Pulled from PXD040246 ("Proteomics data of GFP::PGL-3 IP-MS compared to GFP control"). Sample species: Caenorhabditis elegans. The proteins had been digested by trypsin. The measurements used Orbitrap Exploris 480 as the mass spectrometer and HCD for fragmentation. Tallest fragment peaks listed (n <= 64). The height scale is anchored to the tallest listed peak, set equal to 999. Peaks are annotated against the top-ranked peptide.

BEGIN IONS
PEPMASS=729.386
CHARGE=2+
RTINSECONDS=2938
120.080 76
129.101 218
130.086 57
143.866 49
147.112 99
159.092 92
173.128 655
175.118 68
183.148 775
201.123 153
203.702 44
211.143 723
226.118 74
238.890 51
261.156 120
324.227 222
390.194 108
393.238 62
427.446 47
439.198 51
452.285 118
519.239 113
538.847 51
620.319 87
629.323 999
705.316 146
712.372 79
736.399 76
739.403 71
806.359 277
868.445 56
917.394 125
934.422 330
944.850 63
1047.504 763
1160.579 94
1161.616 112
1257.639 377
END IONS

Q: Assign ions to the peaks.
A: 147.11 y1; 261.16 y2; 390.19 y3; 519.24 y4; 705.32 y5; 806.36 y6; 934.42 y7; 1047.50 y8; 1160.58 y9; 1257.64 y10; 629.32 y10++; 201.12 b2; 129.10 y1-H2O; 130.09 y1-NH3; 917.39 y7-NH3; 620.32 y10-H2O++; 173.13 a2; 183.15 int. IP-CO; 211.14 int. IP; 324.23 int. IPI; 452.29 int. PIIQ; 739.40 int. PIIQTW; 159.09 immonium W

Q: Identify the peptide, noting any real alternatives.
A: SIPIIQTWEENK
Posterior probability: 99%
Also possible: none

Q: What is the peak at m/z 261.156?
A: The ion observed at m/z 261.156 is y2. It represents the last 2 residues (NK), charge 1+.

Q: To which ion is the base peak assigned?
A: The signal at m/z 629.323 is annotated y10++: the last 10 residues (PIIQTWEENK), charge 2+.

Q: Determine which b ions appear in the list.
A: b2.

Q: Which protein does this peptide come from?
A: Spindle-defective protein 5 (spd-5, P91349), residues 59 to 70.